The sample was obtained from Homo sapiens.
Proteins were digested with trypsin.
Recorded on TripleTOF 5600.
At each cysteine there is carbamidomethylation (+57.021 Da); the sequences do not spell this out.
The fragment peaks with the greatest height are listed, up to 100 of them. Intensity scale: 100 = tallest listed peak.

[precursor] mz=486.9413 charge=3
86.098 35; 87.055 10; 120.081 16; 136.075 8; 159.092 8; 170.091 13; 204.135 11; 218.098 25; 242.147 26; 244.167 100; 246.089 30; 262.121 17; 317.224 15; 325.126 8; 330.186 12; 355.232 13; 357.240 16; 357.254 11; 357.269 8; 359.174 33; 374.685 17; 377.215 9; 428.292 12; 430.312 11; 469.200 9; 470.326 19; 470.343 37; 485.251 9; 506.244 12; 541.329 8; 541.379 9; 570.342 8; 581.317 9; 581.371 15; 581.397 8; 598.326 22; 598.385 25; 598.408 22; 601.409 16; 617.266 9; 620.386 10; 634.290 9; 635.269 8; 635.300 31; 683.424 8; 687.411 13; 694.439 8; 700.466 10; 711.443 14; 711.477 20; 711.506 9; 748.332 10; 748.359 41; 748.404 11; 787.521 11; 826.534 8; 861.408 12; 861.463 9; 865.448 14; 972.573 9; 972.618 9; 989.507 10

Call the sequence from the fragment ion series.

The 3+ precursor at m/z 486.9413 corresponds to a neutral mass of 1457.802 Da.

y-ion ladder, read starting at the C-terminus, from H2O plus a proton (19.018):
y2 244.167: +225.149 = a gap (could be K + P, in either order)
y3 357.254: +113.087 = L/I
y4 470.326: +113.072 = L/I
y5 598.385: +128.059 = Q
y6 711.477: +113.092 = L/I
y8 972.573: +261.096 = a gap (could be C(+57.02) + T, or F + N, or M(+15.99) + N, in either order)
Mass difference, last y ion to MH+: 486.24 = a stretch that the mass alone does not identify

In the b series, reading runs from the N-terminus and begins at a proton (1.007):
b2 246.089: +245.082 = a gap (could be M + N, in either order)
b3 359.174: +113.085 = L/I
b5 634.290: +275.116 = a gap (could be F + Q, or K + M(+15.99), in either order)
b6 748.332: +114.042 = N
b7 861.408: +113.076 = L/I

Across the two ladders, b 359.174 to the complement of y 972.573: 128.07 = Q
Across the two ladders, b 634.290 to the complement of y 972.573: 147.05 = F

Together the steps give [245.082]LQFNLQLL[225.149], with each open stretch written as its mass. L is written for L/I.

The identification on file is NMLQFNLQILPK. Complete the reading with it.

NM accounts for the 245.082 gap (calc. 245.083).
PK accounts for the 225.149 gap (calc. 225.148).
Calculated mass 1457.806 Da; observed 1457.802 Da.

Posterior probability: 99%
Marked peaks: 244.167 = y2 | 86.098 = imm L/I | 359.174 = b3 | 246.089 = b2 | 598.385 = y5 | 218.098 = a2 | 711.477 = y6 | 470.326 = y4 | 120.081 = imm F | 581.371 = y5-NH3 | 355.232 = internal-LQI | 861.408 = b7 | 357.254 = y3 | 87.055 = a1 | 748.332 = b6 | 634.290 = b5 | 617.266 = b5-NH3 | 972.573 = y8 | 694.439 = y6-NH3